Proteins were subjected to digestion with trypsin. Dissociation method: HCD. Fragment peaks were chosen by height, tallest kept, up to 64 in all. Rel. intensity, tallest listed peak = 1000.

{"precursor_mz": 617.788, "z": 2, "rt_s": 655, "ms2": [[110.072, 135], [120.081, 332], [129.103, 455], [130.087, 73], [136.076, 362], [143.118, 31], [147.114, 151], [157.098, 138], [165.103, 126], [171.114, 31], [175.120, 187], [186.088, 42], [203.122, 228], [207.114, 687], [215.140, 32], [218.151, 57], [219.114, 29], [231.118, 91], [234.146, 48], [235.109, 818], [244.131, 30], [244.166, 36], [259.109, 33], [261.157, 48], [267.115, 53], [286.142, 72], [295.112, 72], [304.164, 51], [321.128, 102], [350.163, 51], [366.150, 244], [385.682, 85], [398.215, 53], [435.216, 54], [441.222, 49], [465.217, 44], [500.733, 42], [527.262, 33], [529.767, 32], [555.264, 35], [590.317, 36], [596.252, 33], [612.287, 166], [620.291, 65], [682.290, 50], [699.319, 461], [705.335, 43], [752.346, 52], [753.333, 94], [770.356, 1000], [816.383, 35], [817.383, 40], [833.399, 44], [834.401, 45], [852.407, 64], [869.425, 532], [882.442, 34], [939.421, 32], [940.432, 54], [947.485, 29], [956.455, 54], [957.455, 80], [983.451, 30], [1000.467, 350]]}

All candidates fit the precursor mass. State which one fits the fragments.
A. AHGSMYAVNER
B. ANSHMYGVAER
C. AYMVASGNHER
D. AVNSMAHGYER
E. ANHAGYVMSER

Answer: C
The b and y ions that match come to 2 for A, 3 for B, 16 for C, 3 for D and 3 for E.

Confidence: near certain
Marked peaks: imm(H) 110.072 | imm(Y) 136.076 | internal VA-CO 143.118 | internal VA 171.114 | y1 175.120 | internal MV-CO 203.122 | a2 207.114 | internal MV 231.118 | b2 235.109 | internal YM-CO 267.115 | internal YM 295.112 | y2 304.164 | y6^2 350.163 | b3 366.150 | y7^2 385.682 | y8^2 435.216 | y3 441.222 | b4 465.217 | y9^2 500.733 | y4 555.264 | y5 612.287 | y6-NH3 682.290 | y6 699.319 | y7-H2O 752.346 | y7-NH3 753.333 | y7 770.356 | y8-NH3 852.407 | y8 869.425 | y9 1000.467